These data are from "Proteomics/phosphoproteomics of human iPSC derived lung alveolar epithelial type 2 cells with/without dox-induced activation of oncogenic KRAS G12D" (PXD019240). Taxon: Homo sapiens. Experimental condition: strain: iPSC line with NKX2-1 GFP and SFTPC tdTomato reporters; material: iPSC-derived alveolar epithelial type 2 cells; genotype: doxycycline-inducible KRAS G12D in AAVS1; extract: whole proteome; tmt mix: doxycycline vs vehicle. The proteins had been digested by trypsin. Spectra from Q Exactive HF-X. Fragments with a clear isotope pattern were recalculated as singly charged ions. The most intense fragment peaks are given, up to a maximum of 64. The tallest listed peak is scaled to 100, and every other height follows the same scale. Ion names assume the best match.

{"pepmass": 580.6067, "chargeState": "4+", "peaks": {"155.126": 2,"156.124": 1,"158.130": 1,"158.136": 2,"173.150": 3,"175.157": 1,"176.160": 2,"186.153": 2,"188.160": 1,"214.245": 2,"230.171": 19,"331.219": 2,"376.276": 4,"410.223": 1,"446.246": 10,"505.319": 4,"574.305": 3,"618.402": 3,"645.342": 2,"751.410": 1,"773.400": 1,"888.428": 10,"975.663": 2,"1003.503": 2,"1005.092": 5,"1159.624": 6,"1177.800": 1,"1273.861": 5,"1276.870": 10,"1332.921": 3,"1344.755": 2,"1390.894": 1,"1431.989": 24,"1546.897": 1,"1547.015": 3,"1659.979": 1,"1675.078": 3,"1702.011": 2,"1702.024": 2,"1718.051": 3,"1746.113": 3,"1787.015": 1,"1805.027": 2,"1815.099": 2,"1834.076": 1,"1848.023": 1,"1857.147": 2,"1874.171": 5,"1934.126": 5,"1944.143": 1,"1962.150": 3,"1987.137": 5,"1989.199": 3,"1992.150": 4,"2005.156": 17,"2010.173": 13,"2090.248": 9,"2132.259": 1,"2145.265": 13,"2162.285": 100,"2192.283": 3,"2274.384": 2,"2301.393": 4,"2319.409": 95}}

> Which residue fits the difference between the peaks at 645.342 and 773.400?
It works out to 128.058, which fits glutamine (Q) (residue mass 128.059).

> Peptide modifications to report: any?
Yes, specifically a TMT 6/10/11-plex tag on the N-terminus, a TMT 6/10/11-plex tag on K8, a TMT 6/10/11-plex tag on K9 and a TMT 6/10/11-plex tag on K12.

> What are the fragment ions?
- 376.276: y1 +K(+229.16)
- 505.319: y2 +E
- 618.402: y3 +I
- 975.663: y4 +K(+229.16)
- 1332.921: y5 +K(+229.16)
- 1431.989: y6 +V
- 1547.015: y7 +D
- 1675.078: y8 +Q
- 1746.113: y9 +A
- 1874.171: y10 +Q
- 1989.199: y11 +D
- 331.219: b1 +(+229.16)-T
- 446.246: b2 +D
- 574.305: b3 +Q
- 645.342: b4 +A
- 773.400: b5 +Q
- 888.428: b6 +D
- 1344.755: b8 +VK(+229.16)
- 1702.011: b9 +K(+229.16)
- 1815.099: b10 +I
- 1944.143: b11 +E
- 1857.147: y10-NH3
- 2319.409: parent
- 230.171: whole tag

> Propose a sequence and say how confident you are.
(+229.16)-TDQAQDVK(+229.16)K(+229.16)IEK(+229.16)
Confidence: 0.99